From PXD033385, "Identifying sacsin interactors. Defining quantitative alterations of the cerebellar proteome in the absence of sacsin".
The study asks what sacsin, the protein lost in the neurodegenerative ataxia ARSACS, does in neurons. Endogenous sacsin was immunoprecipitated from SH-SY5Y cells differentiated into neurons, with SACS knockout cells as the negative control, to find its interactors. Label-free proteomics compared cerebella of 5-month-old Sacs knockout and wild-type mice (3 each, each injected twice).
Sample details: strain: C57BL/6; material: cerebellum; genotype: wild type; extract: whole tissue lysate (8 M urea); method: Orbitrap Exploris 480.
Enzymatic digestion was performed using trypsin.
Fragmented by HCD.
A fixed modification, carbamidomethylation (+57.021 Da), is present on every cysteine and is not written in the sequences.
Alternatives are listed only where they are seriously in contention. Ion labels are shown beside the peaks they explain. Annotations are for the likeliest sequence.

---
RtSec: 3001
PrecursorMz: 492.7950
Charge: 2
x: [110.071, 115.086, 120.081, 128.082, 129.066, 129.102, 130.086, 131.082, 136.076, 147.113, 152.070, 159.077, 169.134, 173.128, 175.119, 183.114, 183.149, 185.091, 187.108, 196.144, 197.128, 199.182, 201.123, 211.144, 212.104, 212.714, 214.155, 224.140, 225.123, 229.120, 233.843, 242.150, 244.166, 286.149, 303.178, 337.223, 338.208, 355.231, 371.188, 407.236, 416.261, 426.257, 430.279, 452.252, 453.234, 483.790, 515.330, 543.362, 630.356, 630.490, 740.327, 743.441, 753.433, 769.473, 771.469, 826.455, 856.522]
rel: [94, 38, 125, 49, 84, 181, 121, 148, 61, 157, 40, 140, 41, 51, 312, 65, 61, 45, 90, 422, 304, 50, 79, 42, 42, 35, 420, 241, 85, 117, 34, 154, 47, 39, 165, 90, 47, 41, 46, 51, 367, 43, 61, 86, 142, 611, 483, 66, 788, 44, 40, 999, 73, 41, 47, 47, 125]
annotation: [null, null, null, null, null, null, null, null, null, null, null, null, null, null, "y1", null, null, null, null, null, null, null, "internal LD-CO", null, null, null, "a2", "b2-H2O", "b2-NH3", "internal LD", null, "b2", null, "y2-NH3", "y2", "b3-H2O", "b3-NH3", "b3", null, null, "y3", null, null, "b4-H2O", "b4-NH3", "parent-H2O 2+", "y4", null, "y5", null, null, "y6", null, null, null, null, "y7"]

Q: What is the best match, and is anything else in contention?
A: QLLDVLQR
Confidence in the match: 99%

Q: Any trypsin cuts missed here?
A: It has none.

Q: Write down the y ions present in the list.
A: y1, y2, y3, y4, y5, y6 and y7.